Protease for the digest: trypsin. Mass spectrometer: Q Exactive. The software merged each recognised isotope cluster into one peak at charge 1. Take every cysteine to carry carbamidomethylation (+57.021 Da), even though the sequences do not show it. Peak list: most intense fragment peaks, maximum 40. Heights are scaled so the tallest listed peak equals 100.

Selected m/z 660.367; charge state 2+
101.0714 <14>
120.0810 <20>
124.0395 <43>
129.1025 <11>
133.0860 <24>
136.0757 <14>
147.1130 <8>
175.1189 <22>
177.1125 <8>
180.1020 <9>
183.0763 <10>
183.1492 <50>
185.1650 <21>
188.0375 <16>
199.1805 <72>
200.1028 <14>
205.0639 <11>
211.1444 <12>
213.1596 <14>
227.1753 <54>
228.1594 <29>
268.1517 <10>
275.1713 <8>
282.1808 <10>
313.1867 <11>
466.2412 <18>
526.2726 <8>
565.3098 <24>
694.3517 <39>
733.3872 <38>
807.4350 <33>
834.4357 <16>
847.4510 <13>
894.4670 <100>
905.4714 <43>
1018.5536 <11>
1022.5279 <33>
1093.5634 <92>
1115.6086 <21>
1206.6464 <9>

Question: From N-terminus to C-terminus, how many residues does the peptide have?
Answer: Number of residues: 11.

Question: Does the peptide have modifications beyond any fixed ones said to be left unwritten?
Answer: Negative.

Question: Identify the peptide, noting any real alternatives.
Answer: ILAQSIEVYQR
Match probability: 99%

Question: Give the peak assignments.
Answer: 101.0714 is immonium Q, 136.0757 is immonium Y, 175.1189 is y1, 199.1805 is a2, 200.1028 is int(AQ), 227.1753 is b2, 313.1867 is int(LAQ), 466.2412 is y3, 565.3098 is y4, 694.3517 is y5, 807.4350 is y6, 894.4670 is y7, 1022.5279 is y8, 1093.5634 is y9, 1206.6464 is y10

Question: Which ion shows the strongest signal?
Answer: The ion y7 accounts for m/z 894.4670: the last 7 residues (SIEVYQR), charge 1+.

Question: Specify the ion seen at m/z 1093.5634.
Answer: The peak at m/z 1093.5634 is assigned to y9, which represents the last 9 residues (AQSIEVYQR), charge 1+.